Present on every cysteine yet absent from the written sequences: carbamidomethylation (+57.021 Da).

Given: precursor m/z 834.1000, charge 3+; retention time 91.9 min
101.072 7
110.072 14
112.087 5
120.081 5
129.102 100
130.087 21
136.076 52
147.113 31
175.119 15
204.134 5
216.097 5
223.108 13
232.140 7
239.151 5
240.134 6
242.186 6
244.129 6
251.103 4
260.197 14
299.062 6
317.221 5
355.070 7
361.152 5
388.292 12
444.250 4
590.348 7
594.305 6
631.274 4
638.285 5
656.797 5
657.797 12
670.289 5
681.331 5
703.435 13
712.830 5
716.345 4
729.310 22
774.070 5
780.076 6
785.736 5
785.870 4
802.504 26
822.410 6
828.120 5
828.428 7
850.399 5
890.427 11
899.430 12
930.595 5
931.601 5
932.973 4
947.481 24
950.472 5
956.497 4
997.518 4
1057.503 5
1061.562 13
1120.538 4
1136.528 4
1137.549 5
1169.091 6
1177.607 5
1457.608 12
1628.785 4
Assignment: YSQKEDRYEEEIKVLSDKLK (0.99)
PTMs: none; Formula: C110H178N28O38; Theoretical neutral mass: 2499.2857 Da; Protein's organism: Homo sapiens; Measured neutral mass: 2499.278 Da; Order not fixed by the main ion series: Y1-S2, E5-E11, S16-D17
Peak assignments: Q immonium at 101.072, R-NH3 immonium at 112.087, y_1-H2O at 129.102, y_1-NH3 at 130.087, Y immonium at 136.076, y_1 at 147.113, int SQ at 216.097, a_2 at 223.108, y_2-H2O at 242.186, int DK at 244.129, b_2 at 251.103, y_2 at 260.197, b_3-H2O at 361.152, y_3 at 388.292, y_5 at 590.348, y_6 at 703.435, b_11^2 at 729.310, y_7 at 802.504, parent-NH3^3 at 828.428, b_14-H2O^2 at 890.427, b_14^2 at 899.430, y_8 at 930.595, y_8 13C at 931.601, y_16^2 at 997.518, y_17^2 at 1061.562, b_19-NH3^2 at 1169.091, b_19^2 at 1177.607, b_11 at 1457.608

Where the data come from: The sample originates from Homo sapiens. Sample details: material: primary fibroblasts; treatment: untreated control; extract: nuclear protein fraction; method: LC-MS/MS Q Exactive, data-dependent, label-free. Digested with trypsin. These are HCD spectra.